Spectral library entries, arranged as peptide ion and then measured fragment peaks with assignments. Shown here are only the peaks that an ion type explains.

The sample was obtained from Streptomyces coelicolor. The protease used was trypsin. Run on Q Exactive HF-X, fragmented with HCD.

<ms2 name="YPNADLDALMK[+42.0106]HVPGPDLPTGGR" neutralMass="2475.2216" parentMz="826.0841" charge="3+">
<mass_to_charge>966.499 110.072 600.347 126.091 183.149 136.076 706.336 487.263 233.128 1065.565 483.754 212.103 261.123 283.140 869.446 211.144 209.139 398.166 326.170 280.176 1274.608 1202.627 237.135 375.166 812.421 175.119 755.871 949.476 1104.503 626.275 561.224 308.171 446.203 973.465 186.087 367.160 789.337 407.241</mass_to_charge>
<rel_int>100 48 25 22 20 17 12 9 9 8 8 7 6 6 6 6 5 5 5 5 4 4 4 4 4 4 3 3 3 3 3 3 3 3 3 3 3 2</rel_int>
<ann>"y10" "H immonium" "y6" "K(ac)-17 immonium" "int. LP-28" "Y immonium" "b12^2+" "y5" "a2" "y11" "y10^2+" "int. PN" "b2" "int. PNA" "y9" "int. LP" "int. HV-28" "int. PNAD" "int. PDL" "int. K[+42.0106]H-28" "b11" "y12" "int. HV" "b3" "y8" "y1" "b13^2+" "y10-17" "b10" "int. PNADLD" "b5" "int. K[+42.0106]H" "b4" "b9" "int. NA" "int. PGPD" "b7" "int. K[+42.0106]HV"</ann>
</ms2>
Confidence: 99%